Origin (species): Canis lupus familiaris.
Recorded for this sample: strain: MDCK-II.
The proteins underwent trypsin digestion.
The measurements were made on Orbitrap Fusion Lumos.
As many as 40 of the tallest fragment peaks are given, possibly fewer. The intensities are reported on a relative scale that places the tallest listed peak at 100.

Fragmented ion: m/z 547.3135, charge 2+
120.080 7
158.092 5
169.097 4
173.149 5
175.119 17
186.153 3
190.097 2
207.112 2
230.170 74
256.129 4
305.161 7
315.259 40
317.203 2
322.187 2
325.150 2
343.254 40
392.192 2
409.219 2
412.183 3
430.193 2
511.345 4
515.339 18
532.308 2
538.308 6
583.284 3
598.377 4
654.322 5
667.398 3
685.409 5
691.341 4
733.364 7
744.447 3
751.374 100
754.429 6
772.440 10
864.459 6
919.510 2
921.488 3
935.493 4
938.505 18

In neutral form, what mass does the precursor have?
The neutral mass is 1092.612 Da, from (m/z − 1.00728) × 2.

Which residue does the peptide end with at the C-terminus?
That is arginine (R).

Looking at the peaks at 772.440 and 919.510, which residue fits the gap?
For a gap of 147.070, the match is phenylalanine (F), with residue mass 147.068.

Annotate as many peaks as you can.
* 120.080 = imm. F
* 158.092 = y1-NH3
* 169.097 = internal PA
* 175.119 = y1
* 230.170 = tag ion
* 256.129 = internal PAS
* 305.161 = y2-NH3
* 315.259 = a1
* 322.187 = y2
* 343.254 = b1
* 392.192 = y3-NH3
* 409.219 = y3
* 430.193 = internal PASSS
* 511.345 = b3
* 538.308 = parent-H2O++
* 583.284 = y5
* 598.377 = b4
* 654.322 = y6
* 667.398 = b5-H2O
* 685.409 = b5
* 733.364 = y7-H2O
* 744.447 = a6
* 751.374 = y7
* 754.429 = b6-H2O
* 772.440 = b6
* 919.510 = b7

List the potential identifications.
[TMT6plex]-IPASSSFR
P(correct): 99%

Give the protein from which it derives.
Endophilin-A2 (SH3GL1, A0A8C0QCV5), residues 283 to 290.